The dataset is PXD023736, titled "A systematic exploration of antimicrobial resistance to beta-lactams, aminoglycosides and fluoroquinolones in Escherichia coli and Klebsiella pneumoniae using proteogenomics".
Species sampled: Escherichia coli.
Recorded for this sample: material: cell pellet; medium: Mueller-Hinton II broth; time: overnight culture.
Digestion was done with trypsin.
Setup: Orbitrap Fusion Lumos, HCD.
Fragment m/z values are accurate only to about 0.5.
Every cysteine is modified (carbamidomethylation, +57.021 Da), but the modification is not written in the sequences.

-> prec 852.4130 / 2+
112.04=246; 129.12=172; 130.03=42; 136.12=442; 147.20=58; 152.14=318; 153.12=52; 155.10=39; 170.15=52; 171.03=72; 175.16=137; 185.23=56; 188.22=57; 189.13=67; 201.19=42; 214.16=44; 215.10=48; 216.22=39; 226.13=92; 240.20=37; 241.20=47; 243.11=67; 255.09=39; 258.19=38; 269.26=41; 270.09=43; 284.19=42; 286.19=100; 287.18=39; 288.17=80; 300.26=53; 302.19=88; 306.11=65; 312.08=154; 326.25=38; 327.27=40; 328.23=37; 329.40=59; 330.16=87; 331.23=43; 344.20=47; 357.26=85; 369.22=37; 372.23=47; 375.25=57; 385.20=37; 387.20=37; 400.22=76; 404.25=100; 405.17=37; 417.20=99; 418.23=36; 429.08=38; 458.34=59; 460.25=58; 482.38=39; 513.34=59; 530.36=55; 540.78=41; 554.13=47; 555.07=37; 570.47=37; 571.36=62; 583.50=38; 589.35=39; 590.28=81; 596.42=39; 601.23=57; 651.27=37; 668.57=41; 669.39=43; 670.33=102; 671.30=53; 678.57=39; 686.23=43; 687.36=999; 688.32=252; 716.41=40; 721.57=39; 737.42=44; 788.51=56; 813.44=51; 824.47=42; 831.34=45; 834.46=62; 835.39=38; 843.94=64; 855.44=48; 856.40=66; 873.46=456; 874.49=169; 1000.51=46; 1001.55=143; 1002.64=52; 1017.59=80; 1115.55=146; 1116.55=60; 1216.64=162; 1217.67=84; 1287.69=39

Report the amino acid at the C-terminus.
R, arginine.

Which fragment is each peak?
{"175.16": "y1", "404.25": "y3", "590.28": "y5", "687.36": "y6", "873.46": "y7", "1001.55": "y8", "1115.55": "y9", "1216.64": "y10", "1287.69": "y11", "189.13": "b2", "302.19": "b3", "417.20": "b4", "589.35": "b6", "831.34": "b8", "1017.59": "b9", "286.19": "y2-NH3", "387.20": "y3-NH3", "669.39": "y6-H2O", "670.33": "y6-NH3", "855.44": "y7-H2O", "856.40": "y7-NH3", "171.03": "b2-H2O", "284.19": "b3-H2O", "571.36": "b6-H2O", "686.23": "b7-NH3", "813.44": "b8-H2O", "1000.51": "b9-NH3", "460.25": "a5", "405.17": "y3 iso1", "418.23": "b4 iso1", "671.30": "y6-NH3 iso1", "688.32": "y6 iso1", "874.49": "y7 iso1", "1002.64": "y8 iso1", "1116.55": "y9 iso1", "1217.67": "y10 iso1"}

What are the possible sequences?
MGLDATNKWPGETQR
Estimated probability: 99%

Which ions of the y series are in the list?
y1, y3, y5, y6, y7, y8, y9, y10 and y11.

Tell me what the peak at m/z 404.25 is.
m/z 404.25 is identified as y3, representing the last 3 residues (TQR), charge 1+.

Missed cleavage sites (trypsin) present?
1, after K8.

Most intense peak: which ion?
m/z 687.36: y6, the last 6 residues (PGETQR), charge 1+.